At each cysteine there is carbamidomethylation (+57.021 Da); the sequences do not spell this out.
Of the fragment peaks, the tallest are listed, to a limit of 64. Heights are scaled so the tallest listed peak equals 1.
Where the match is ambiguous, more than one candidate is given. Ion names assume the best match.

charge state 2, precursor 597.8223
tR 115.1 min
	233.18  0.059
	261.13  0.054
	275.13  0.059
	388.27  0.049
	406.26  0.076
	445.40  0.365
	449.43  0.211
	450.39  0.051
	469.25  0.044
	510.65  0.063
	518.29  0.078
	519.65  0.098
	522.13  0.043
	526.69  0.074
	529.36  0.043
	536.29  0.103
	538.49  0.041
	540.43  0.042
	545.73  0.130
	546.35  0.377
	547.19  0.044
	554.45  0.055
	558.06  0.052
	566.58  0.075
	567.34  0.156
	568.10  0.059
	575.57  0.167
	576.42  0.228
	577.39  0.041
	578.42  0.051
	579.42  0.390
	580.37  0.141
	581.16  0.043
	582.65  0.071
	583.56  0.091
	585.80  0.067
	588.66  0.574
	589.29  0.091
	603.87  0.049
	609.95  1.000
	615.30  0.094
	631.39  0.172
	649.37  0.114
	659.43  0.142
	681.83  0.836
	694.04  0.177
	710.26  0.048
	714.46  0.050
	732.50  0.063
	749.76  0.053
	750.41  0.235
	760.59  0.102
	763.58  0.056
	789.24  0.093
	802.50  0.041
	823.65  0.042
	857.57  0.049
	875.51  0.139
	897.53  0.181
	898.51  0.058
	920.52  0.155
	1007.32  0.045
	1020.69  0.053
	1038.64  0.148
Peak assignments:
y2 +QK	275.13
y3 +I	388.27
y4 +G	445.40
y5 +T	546.35
y6 +I	659.43
y7 +T	760.59
y8 +D	875.51
y9 +Y	1038.64
b4	536.29
b5 +I	649.37
b6 +T	750.41
b8 +GI	920.52
y5-17	529.36
y8-18	857.57
b4-18	518.29
b5-18	631.39
b6-18	732.50
p-18^2+	588.66
y5 isotope	547.19
Peptide call: [+43.0058]-LYDTITGIQK (high, 85%)
Mods: carbamylation on the N-terminus
Formula: C53H87N13O18
Calculated monoisotopic mass: 1193.6292 Da
Share of listed intensity explained: 35%
Bonds covered: 8 of 9
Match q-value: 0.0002
Protein: Branched-chain-amino-acid aminotransferase 2 (ilvK, P39576)
Protein positions: 334-343
Protein's organism: Bacillus subtilis
Measured neutral mass: 1193.630 Da
Order not fixed by the main ion series: Q9-K10

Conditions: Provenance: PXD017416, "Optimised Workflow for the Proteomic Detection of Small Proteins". The sample comes from Bacillus subtilis subsp. subtilis str. 168. Sample details: strain: 168 trp+; material: cells; extract: Lys-C digest; method: LTQ Orbitrap Elite, CID. MS/MS fragmentation: CID. Fragment masses are of low resolution, good to about 0.5 m/z.